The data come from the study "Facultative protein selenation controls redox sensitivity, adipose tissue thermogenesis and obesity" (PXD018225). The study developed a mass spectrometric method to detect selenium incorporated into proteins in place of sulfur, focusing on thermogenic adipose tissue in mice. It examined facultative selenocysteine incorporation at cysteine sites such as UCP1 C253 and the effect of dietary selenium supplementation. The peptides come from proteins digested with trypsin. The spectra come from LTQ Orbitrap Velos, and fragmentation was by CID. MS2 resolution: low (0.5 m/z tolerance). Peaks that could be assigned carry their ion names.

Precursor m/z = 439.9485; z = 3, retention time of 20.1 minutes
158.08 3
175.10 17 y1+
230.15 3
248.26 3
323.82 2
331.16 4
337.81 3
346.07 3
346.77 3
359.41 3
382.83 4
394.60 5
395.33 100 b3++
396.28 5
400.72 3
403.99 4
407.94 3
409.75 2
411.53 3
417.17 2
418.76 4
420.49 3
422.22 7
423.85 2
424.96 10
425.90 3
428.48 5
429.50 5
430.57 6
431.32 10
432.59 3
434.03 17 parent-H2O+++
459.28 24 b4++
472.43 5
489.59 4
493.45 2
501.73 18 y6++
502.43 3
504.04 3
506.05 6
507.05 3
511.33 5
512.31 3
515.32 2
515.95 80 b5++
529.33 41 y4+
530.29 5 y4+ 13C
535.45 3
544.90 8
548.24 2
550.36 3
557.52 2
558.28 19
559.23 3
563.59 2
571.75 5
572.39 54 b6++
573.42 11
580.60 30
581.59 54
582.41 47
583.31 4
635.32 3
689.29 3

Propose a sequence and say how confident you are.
{"[TMT6plex]-SK[TMT6plex]DQLIR": "99%"}

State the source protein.
ATP synthase mitochondrial F1 complex assembly factor 2 (Atpaf2, Q91YY4), residues 123 to 129.

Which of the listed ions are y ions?
y1, y4 and y6.

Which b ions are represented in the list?
b3, b4, b5 and b6.

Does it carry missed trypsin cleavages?
The number of missed sites is 1: after K2.